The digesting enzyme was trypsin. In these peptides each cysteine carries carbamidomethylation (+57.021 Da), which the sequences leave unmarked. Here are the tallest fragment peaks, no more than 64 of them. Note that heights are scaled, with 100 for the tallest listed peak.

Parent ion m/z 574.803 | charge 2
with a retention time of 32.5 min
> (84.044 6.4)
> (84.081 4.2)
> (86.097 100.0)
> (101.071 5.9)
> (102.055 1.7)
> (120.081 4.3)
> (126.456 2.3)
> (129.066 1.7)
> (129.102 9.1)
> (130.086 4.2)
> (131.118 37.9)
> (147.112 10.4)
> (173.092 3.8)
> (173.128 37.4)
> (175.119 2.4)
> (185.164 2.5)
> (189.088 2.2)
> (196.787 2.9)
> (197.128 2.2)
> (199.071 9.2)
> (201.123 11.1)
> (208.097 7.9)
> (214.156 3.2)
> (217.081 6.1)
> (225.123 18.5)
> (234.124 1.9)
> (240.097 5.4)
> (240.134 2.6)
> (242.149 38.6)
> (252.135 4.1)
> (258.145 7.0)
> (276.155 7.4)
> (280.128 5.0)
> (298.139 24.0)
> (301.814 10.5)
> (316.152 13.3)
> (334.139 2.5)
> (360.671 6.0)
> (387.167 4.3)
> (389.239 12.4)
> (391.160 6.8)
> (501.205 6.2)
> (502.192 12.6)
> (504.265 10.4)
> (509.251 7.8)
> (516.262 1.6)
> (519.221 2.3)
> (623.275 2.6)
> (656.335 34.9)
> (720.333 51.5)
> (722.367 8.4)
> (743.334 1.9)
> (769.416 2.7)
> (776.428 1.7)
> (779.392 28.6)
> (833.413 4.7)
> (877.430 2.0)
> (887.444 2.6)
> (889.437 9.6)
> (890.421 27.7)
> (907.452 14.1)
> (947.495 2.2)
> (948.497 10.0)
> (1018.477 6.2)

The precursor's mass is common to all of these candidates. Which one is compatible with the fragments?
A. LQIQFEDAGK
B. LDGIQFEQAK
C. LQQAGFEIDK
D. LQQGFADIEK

Choice D (LQQGFADIEK). The counts of b and y ions that match are 3 for A, 1 for B, 5 for C and 8 for D.

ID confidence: very strong, 99%
Ions assigned: 147.11 -> y1 +K, 276.16 -> y2 +E, 389.24 -> y3 +I, 504.27 -> y4 +D, 722.37 -> y6 +FA, 779.39 -> y7 +G, 907.45 -> y8 +Q, 242.15 -> b2 +LQ, 129.10 -> y1-H2O, 130.09 -> y1-NH3, 258.15 -> y2-H2O, 889.44 -> y8-H2O, 890.42 -> y8-NH3, 1018.48 -> y9-NH3, 509.25 -> y9-H2O++, 225.12 -> b2-NH3, 743.33 -> b7-NH3, 214.16 -> a2, 334.14 -> int. FAD, 391.16 -> int. GFAD, 84.04 -> E-H2O immonium, 84.08 -> K-NH3 immonium, 86.10 -> L/I immonium, 101.07 -> Q immonium, 102.06 -> E immonium, 120.08 -> F immonium